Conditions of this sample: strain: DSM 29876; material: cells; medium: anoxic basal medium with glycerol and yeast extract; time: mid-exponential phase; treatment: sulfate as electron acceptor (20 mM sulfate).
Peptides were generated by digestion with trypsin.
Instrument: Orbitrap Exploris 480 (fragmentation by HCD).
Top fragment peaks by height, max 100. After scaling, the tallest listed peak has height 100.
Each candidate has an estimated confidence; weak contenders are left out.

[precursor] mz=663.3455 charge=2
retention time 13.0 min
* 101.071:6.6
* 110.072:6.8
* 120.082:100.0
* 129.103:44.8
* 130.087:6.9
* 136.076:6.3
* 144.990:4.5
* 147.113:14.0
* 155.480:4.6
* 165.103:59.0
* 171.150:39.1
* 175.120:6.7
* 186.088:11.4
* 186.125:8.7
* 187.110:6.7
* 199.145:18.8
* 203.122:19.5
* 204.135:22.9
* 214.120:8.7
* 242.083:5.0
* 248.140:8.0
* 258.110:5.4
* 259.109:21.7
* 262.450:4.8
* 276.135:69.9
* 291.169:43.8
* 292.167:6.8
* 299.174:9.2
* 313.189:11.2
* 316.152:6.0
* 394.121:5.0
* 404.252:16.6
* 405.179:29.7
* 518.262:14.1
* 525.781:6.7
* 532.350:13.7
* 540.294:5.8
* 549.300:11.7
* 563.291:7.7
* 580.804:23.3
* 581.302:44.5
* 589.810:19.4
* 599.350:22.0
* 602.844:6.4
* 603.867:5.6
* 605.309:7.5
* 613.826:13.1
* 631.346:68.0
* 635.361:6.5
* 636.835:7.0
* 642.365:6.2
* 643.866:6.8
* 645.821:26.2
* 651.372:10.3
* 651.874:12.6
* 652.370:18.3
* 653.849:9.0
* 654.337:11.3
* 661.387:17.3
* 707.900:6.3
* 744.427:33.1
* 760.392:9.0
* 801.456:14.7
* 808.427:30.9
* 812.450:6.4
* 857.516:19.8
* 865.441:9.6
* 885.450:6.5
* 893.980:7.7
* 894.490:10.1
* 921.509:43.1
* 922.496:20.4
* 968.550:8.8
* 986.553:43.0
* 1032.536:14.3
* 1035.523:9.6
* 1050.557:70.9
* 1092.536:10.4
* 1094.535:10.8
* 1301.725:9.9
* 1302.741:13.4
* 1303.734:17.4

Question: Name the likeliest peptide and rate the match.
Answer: FQELM(ox)EKISGK (0.99)

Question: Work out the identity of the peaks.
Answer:
| m/z | ion |
|---|---|
| 147.113 | y1+ |
| 204.135 | y2+ |
| 291.169 | y3+ |
| 404.252 | y4+ |
| 532.350 | y5+ |
| 661.387 | y6+ |
| 808.427 | y7+ |
| 921.509 | y8+ |
| 1050.557 | y9+ |
| 525.781 | y9++ |
| 589.810 | y10++ |
| 276.135 | b2+ |
| 405.179 | b3+ |
| 518.262 | b4+ |
| 1035.523 | b8+ |
| 129.103 | y1-H2O+ |
| 130.087 | y1-NH3+ |
| 186.125 | y2-H2O+ |
| 187.110 | y2-NH3+ |
| 744.427 | y7-CH4SO+ |
| 857.516 | y8-CH4SO+ |
| 986.553 | y9-CH4SO+ |
| 1032.536 | y9-H2O+ |
| 580.804 | y10-H2O++ |
| 581.302 | y10-NH3++ |
| 259.109 | b2-NH3+ |
| 248.140 | a2+ |
| 631.346 | precursor-CH4SO++ |
| 654.337 | precursor-H2O++ |
| 258.110 | internal QE |
| 101.071 | imm(Q) |
| 120.082 | imm(F) |